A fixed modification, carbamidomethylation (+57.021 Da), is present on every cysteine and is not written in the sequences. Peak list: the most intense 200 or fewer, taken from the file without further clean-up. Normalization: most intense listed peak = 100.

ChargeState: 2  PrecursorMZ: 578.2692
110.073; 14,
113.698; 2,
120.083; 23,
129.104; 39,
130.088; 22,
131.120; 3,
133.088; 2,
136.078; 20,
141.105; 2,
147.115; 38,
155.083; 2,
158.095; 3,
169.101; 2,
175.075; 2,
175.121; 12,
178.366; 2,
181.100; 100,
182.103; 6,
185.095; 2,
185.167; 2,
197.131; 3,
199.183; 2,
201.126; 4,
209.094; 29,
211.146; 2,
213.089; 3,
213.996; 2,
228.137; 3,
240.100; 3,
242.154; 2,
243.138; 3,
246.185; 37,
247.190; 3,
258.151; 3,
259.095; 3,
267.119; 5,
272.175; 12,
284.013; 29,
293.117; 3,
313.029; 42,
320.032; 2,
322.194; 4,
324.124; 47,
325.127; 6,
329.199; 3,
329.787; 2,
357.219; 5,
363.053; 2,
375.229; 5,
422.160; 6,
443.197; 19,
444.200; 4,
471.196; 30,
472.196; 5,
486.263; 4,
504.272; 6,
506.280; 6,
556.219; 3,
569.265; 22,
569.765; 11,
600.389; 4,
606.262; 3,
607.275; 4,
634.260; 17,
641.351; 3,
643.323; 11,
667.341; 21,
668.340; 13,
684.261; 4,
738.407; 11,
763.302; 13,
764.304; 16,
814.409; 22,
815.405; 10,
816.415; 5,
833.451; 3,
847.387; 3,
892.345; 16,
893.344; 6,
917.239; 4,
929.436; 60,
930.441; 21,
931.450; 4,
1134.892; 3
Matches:
- (ac)-SPDFYEEVK (confidence 0.99)
PTMs: acetylation on the N-terminus
Molecular formula: C53H74N10O19
Theoretical neutral mass: 1154.5132 Da
Error: +9.2 ppm
Cleavages seen: 7 of 8
Neutral mass: 1154.524 Da
Order not fixed by the main ion series: S1-P2
Fragment annotation: 120.083 (Imm-F); 129.104 (y1-H2O); 130.088 (y1-NH3); 136.078 (Imm-Y); 147.115 (y1); 185.095 (int. PD-CO); 209.094 (b2-H2O); 213.089 (int. PD); 246.185 (y2); 247.190 (y2 13C); 259.095 (int. EE); 293.117 (int. YE); 324.124 (b3-H2O); 325.127 (b3-H2O 13C); 357.219 (y3-H2O); 375.229 (y3); 422.160 (int. YEE); 471.196 (b4-H2O); 472.196 (b4-H2O 13C); 486.263 (y4-H2O); 504.272 (y4); 569.265 (precursor-H2O 2+); 569.765 (precursor-H2O 2+ 13C); 634.260 (b5-H2O); 667.341 (y5); 668.340 (y5 13C); 763.302 (b6-H2O); 814.409 (y6); 815.405 (y6 13C); 816.415 (y6 13C2); 892.345 (b7-H2O); 893.344 (b7-H2O 13C); 929.436 (y7); 930.441 (y7 13C); 931.450 (y7 13C2)

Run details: The sample material stems from Homo sapiens. Proteolytic enzyme: trypsin. Fragmentation: HCD.